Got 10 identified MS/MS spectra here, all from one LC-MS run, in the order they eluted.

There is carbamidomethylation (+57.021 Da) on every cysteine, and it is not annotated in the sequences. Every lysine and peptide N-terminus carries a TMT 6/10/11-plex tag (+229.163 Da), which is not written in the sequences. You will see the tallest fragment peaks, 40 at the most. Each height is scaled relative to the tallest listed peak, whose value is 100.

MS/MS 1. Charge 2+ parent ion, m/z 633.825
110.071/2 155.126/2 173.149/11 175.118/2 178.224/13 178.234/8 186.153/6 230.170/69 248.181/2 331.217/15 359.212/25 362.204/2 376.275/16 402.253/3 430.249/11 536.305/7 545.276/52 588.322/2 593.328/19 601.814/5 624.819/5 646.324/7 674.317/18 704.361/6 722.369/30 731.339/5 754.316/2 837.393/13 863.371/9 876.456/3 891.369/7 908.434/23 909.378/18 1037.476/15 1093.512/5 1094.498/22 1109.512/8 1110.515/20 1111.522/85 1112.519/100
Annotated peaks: [(376.275, "y_1"), (536.305, "y_2"), (593.328, "y_3"), (722.369, "y_4"), (837.393, "y_5"), (908.434, "y_6"), (359.212, "b_1"), (430.249, "b_2"), (545.276, "b_3"), (674.317, "b_4"), (731.339, "b_5"), (891.369, "b_6"), (704.361, "y_4-H2O"), (331.217, "a_1"), (402.253, "a_2"), (646.324, "a_4"), (863.371, "a_6"), (624.819, "parent-H2O²⁺"), (230.170, "cleaved tag")]
Candidate: EADEGCK (prob. 99%)

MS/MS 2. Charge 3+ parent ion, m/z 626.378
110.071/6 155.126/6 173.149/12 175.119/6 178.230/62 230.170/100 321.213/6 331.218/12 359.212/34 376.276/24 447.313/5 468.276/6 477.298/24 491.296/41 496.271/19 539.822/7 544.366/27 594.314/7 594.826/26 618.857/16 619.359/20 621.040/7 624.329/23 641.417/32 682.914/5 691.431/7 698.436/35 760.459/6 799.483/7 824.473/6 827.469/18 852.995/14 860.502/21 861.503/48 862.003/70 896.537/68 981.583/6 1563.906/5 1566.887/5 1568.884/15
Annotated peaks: [(376.276, "y_1"), (447.313, "y_2"), (544.366, "y_3"), (641.417, "y_4"), (321.213, "y_4²⁺"), (698.436, "y_5"), (799.483, "y_6"), (896.537, "y_7"), (691.431, "y_9²⁺"), (359.212, "b_1"), (496.271, "b_2"), (624.329, "b_3"), (981.583, "b_4"), (491.296, "b_4²⁺"), (539.822, "b_5²⁺"), (618.857, "b_7²⁺"), (682.914, "y_9-NH3²⁺"), (331.218, "a_1"), (468.276, "a_2"), (110.071, "immonium H"), (230.170, "cleaved tag"), (619.359, "b_7²⁺ 13C")]
Candidate: EHQKPTGPPAK (prob. 99%)

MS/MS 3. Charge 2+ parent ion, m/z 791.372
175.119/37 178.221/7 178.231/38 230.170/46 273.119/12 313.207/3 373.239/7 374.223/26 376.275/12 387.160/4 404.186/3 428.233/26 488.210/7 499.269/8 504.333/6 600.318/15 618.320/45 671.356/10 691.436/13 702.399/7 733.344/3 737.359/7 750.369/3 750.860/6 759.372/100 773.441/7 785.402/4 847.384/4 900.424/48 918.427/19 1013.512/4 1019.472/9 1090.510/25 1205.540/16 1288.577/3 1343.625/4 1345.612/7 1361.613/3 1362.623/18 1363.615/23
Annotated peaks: [(175.119, "y_1"), (404.186, "y_3"), (618.320, "y_5"), (733.344, "y_6"), (847.384, "y_7"), (918.427, "y_8"), (1019.472, "y_9"), (1090.510, "y_10"), (1205.540, "y_11"), (273.119, "y_2-NH3"), (387.160, "y_3-NH3"), (488.210, "y_4-NH3"), (900.424, "y_8-H2O"), (428.233, "b_2-CH4SO"), (499.269, "b_3-CH4SO"), (600.318, "b_4-CH4SO"), (671.356, "b_5-CH4SO"), (785.402, "b_6-CH4SO"), (1013.512, "b_8-CH4SO"), (1343.625, "b_11-CH4SO"), (759.372, "parent-CH4SO²⁺"), (230.170, "cleaved tag")]
Candidate: M[Oxidation]DATANDITNDR (prob. 99%)

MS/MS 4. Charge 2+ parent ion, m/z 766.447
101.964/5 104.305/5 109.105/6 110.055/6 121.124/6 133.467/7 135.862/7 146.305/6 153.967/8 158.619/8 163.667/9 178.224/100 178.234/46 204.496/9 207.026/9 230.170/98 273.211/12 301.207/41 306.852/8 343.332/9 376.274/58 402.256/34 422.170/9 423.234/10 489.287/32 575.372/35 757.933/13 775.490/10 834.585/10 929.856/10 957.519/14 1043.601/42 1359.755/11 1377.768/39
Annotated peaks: [(376.274, "y_1"), (575.372, "y_3"), (775.490, "y_5"), (1043.601, "y_8"), (301.207, "b_1"), (402.256, "b_2"), (489.287, "b_3"), (957.519, "b_8"), (273.211, "a_1"), (757.933, "parent-NH3²⁺"), (230.170, "cleaved tag")]
Candidate: ATSPGNTVAQK (prob. 99%)

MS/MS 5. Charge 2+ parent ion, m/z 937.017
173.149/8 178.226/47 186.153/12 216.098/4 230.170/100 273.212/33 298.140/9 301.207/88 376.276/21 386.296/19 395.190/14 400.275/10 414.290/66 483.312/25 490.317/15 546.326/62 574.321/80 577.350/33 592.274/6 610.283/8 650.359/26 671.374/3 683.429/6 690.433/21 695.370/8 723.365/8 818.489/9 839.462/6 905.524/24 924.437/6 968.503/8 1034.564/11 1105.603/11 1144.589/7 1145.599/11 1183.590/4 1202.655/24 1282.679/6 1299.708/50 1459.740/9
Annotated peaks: [(376.276, "y_1"), (490.317, "y_2"), (577.350, "y_3"), (690.433, "y_4"), (818.489, "y_5"), (905.524, "y_6"), (1034.564, "y_7"), (1105.603, "y_8"), (1202.655, "y_9"), (1299.708, "y_10"), (650.359, "y_10²⁺"), (1459.740, "y_11"), (301.207, "b_1"), (414.290, "b_2"), (574.321, "b_3"), (671.374, "b_4"), (839.462, "b_6"), (968.503, "b_7"), (1183.590, "b_9"), (1282.679, "y_10-NH3"), (273.212, "a_1"), (386.296, "a_2"), (546.326, "a_3"), (216.098, "internal SQ"), (298.140, "internal PAE"), (395.190, "internal PPAE"), (610.283, "internal PPAESQ"), (230.170, "cleaved tag")]
Candidate: ALCPPAESQLSNK (prob. 99%)

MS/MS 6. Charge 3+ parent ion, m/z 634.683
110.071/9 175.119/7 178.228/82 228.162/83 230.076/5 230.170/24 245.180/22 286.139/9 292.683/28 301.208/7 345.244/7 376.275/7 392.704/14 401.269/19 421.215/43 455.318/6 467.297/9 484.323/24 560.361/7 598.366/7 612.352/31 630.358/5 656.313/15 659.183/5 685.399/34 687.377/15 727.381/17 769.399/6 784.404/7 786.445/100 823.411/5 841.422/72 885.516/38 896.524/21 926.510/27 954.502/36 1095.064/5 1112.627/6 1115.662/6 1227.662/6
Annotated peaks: [(484.323, "y_4"), (598.366, "y_5"), (685.399, "y_6"), (786.445, "y_7"), (885.516, "y_8"), (301.208, "b_1"), (467.297, "y_4-NH3"), (612.352, "b_4-CH4SO"), (230.170, "cleaved tag")]
Candidate: AM[Oxidation]VENGGLVTSNPLRV (prob. 90%)

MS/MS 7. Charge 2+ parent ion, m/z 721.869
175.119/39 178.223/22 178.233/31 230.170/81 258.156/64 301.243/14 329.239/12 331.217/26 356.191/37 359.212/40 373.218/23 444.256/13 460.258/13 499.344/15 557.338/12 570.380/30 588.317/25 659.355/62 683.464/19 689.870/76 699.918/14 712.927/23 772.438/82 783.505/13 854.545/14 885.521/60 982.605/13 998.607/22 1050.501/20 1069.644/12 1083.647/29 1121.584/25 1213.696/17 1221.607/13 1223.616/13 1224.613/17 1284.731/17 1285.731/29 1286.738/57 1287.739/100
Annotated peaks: [(175.119, "y_1"), (329.239, "b_1"), (499.344, "b_3"), (570.380, "b_4"), (683.464, "b_5"), (1121.584, "b_8"), (258.156, "y_2-CH4SO"), (1050.501, "y_9-CH4SO"), (301.243, "a_1"), (689.870, "parent-CH4SO²⁺"), (230.170, "cleaved tag")]
Candidate: VGLAICYDM[Oxidation]R (prob. 90%)
Further peaks fit a co-eluting peptide: ETQALILAPTR (2+, m/z 721.43): y_3 373.218, y_4 444.256, b_2 460.258, y_5 557.338, b_3 588.317, b_4 659.355, b_5 772.438, y_7 783.505, y_8 854.545, b_6 885.521, y_9 982.605, b_7 998.607, b_8 1069.644, y_10 1083.647

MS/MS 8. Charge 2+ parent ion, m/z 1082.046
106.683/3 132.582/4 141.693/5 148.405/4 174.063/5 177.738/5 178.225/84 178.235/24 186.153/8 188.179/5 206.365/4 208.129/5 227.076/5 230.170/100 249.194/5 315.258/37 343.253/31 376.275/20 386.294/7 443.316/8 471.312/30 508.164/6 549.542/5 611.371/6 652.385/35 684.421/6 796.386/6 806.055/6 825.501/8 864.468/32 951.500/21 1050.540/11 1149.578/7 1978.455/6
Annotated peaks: [(376.275, "y_1"), (652.385, "y_3"), (864.468, "y_5"), (951.500, "y_6"), (343.253, "b_1"), (471.312, "b_2"), (611.371, "b_4-CH4SO"), (825.501, "b_6-CH4SO"), (315.258, "a_1"), (443.316, "a_2"), (230.170, "cleaved tag")]
Candidate: IQM[Oxidation]GTLCYSPDFEK (prob. 90%)

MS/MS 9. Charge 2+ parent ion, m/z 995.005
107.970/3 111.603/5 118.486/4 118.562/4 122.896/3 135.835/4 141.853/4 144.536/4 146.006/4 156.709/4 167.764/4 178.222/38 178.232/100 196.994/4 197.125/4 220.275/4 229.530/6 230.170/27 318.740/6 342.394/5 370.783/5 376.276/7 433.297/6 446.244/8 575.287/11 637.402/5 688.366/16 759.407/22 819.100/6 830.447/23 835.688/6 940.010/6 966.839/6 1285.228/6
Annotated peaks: [(376.276, "y_1"), (446.244, "b_2"), (575.287, "b_3"), (688.366, "b_4"), (759.407, "b_5"), (830.447, "b_6"), (230.170, "cleaved tag")]
Candidate: TDEIAAYLAECM[Oxidation]K (prob. 99%)

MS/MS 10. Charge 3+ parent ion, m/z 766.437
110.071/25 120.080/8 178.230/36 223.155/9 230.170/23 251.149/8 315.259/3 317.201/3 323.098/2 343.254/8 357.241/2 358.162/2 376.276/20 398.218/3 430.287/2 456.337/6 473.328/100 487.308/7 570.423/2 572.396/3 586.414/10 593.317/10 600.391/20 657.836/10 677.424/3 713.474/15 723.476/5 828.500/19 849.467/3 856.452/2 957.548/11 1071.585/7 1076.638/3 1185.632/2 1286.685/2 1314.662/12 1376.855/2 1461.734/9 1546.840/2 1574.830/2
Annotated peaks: [(376.276, "y_1"), (473.328, "y_2"), (586.414, "y_3"), (723.476, "y_4"), (849.467, "y_12²⁺"), (317.201, "b_1"), (430.287, "b_2"), (487.308, "b_3"), (600.391, "b_4"), (713.474, "b_5"), (828.500, "b_6"), (957.548, "b_7"), (1071.585, "b_8"), (1185.632, "b_9"), (1314.662, "b_10"), (1461.734, "b_11"), (1574.830, "b_12"), (856.452, "b_13²⁺"), (572.396, "a_4"), (1286.685, "a_10"), (1546.840, "a_12"), (223.155, "internal LH-CO"), (251.149, "internal LH"), (358.162, "internal LDE"), (398.218, "internal FLH"), (110.071, "immonium H"), (120.080, "immonium F"), (230.170, "cleaved tag")]
Candidate: SIGILDENNEFLHIPK (prob. 99%)

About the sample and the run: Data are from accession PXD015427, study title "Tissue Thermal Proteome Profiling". The analysed material came from Rattus norvegicus. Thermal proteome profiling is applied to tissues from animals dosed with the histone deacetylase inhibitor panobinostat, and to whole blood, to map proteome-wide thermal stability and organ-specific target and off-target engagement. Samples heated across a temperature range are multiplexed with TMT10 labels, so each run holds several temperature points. The digesting enzyme was trypsin. Peptides were fragmented with HCD and the spectra were recorded on Q Exactive.